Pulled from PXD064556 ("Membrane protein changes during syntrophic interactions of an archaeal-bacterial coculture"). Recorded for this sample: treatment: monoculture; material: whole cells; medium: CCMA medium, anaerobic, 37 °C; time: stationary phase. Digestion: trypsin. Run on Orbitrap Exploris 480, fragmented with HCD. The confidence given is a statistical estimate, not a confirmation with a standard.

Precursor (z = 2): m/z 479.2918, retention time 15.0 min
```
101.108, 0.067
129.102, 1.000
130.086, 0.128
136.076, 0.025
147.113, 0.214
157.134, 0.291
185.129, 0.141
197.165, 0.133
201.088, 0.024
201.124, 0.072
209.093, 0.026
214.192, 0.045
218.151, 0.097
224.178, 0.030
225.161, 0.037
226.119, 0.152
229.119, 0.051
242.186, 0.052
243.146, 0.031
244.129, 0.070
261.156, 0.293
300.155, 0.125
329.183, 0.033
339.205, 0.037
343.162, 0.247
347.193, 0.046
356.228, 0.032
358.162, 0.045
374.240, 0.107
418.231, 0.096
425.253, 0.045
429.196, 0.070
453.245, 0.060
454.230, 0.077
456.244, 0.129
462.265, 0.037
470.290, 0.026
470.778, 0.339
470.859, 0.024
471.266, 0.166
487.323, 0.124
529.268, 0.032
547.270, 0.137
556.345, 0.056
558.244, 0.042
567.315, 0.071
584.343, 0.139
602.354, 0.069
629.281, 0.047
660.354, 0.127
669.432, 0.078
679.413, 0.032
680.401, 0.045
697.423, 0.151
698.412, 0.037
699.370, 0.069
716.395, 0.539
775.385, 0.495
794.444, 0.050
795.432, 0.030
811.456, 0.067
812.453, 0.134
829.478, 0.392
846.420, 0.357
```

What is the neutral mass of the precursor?
Mass (neutral) 956.569 Da, computed as (m/z − 1.00728) × 2.

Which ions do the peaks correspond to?
147.113 = y1 +K; 261.156 = y2 +N; 374.240 = y3 +I; 487.323 = y4 +L; 829.478 = y8; 584.343 = b6; 697.423 = b7 +I; 129.102 = y1-H2O; 130.086 = y1-NH3; 243.146 = y2-H2O; 244.129 = y2-NH3; 356.228 = y3-H2O; 812.453 = y8-NH3; 453.245 = b5-H2O; 454.230 = b5-NH3; 567.315 = b6-NH3; 679.413 = b7-H2O; 680.401 = b7-NH3; 794.444 = b8-NH3; 101.108 = a1; 556.345 = a6; 669.432 = a7; 470.290 = prec-H2O²⁺; 470.778 = prec-NH3²⁺; 343.162 = AAEA internal

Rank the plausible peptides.
1. KAAEALINK 99%
Another precursor seems to contribute: LADIEAEAK, 2+, precursor 480.26. Ions: 185.129 = b2; 218.151 = y2; 300.155 = b3; 347.193 = y3; 418.231 = y4; 547.270 = y5; 660.354 = y6; 775.385 = y7; 846.420 = y8